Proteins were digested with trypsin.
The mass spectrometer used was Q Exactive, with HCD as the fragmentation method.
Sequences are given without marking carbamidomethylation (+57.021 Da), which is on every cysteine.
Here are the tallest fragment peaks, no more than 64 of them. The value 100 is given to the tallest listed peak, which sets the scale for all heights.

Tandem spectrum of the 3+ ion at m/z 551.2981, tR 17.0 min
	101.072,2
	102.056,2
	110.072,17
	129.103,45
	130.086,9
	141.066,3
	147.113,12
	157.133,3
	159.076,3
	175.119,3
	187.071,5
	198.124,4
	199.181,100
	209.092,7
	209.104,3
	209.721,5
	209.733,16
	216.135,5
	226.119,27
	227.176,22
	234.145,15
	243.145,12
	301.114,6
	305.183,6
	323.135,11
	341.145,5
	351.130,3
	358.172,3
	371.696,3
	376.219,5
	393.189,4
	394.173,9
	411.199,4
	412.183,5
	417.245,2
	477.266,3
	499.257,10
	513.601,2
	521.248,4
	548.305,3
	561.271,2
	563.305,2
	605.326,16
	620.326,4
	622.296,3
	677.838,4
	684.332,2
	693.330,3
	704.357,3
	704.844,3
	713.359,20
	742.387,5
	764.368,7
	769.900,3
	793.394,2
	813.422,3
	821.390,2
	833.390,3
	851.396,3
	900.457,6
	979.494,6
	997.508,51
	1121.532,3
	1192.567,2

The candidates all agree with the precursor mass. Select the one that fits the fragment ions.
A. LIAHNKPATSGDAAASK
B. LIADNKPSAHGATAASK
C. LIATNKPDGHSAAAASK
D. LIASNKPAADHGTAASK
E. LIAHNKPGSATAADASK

Option: B; peptide: LIADNKPSAHGATAASK. For the b and y ions, the match counts are 8 for A, 19 for B, 11 for C, 9 for D and 9 for E.

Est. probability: 99%
Peak labels: immonium H at 110.07, y1-18 at 129.10, y1-17 at 130.09, internal SA-18 at 141.07, y1 at 147.11, internal SA at 159.08, internal AD at 187.07, a2 at 199.18, internal AH at 209.10, y2-18 at 216.14, b2 at 227.18, y2 at 234.15, internal NK at 243.15, internal ADN at 301.11, y3 at 305.18, internal DNK at 358.17, y8^2 at 371.70, y4 at 376.22, internal PSAH at 393.19, y5 at 477.27, y11^2 at 499.26, y16^3 at 513.60, internal PSAHGA at 521.25, y6 at 548.31, y12^2 at 563.31, y7 at 605.33, y13^2 at 620.33, y14^2 at 677.84, y15-18^2 at 704.36, y15-17^2 at 704.84, y15^2 at 713.36, y8 at 742.39, y16^2 at 769.90, y9 at 813.42, y10 at 900.46, y11-18 at 979.49, y11 at 997.51